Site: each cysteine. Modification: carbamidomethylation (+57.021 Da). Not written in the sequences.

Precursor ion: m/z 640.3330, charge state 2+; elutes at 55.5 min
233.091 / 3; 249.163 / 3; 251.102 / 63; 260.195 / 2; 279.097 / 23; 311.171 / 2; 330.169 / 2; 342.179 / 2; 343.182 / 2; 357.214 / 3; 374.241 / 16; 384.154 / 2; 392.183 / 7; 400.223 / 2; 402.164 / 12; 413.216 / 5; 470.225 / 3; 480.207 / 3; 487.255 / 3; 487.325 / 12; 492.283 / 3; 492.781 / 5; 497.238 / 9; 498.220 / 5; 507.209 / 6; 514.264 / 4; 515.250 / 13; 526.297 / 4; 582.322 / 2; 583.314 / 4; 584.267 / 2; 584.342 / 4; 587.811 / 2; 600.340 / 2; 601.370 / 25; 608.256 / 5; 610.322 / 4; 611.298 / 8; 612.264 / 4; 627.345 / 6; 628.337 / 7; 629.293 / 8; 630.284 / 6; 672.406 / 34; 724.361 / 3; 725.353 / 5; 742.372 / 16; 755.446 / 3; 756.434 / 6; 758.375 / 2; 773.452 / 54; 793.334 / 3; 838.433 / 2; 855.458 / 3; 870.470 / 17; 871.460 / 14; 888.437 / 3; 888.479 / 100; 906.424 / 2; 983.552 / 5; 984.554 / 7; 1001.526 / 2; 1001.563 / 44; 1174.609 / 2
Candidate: DYLDTANINIK
Probability: 99%
Modified residues: none | Chemical formula: C56H90N14O20 | Mass error: +4.6 ppm | Bonds covered: 8 of 10 | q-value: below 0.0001 | Neutral mass: 1278.651 Da
Interpreted peaks: 251.102 = a2 | 260.195 = y2 | 279.097 = b2 | 342.179 = int. NIN | 357.214 = y3-NH3 | 374.241 = y3 | 392.183 = b3 | 402.164 = int. DTAN | 413.216 = int. ANIN | 487.325 = y4 | 492.283 = y9-H2O++ | 507.209 = b4 | 584.342 = y5-NH3 | 601.370 = y5 | 608.256 = b5 | 672.406 = y6 | 755.446 = y7-H2O | 756.434 = y7-NH3 | 773.452 = y7 | 793.334 = b7 | 870.470 = y8-H2O | 871.460 = y8-NH3 | 888.479 = y8 | 906.424 = b8 | 983.552 = y9-H2O | 1001.563 = y9

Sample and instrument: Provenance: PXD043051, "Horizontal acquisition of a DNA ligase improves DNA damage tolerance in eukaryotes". The sample was prepared from Adineta vaga. Experimental condition: material: whole animal soluble protein extract. Proteolysis: trypsin. The mass spectrometer used for acquisition was timsTOF Pro.